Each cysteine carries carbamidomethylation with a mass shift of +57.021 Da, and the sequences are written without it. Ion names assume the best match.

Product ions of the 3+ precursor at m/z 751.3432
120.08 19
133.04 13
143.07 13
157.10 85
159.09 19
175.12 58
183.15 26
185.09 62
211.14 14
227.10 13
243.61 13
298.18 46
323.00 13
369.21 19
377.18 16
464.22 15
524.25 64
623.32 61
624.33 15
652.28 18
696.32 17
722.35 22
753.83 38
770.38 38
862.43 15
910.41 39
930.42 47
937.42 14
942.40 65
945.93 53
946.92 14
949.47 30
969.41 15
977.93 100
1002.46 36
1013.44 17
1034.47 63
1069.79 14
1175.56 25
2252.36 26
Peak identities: no assignments
Sequence: none found
Precursor neutral mass: 2251.008 Da

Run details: Sample from Homo sapiens. Protease: trypsin. Tandem mass spectra were obtained on Q Exactive by means of HCD fragmentation.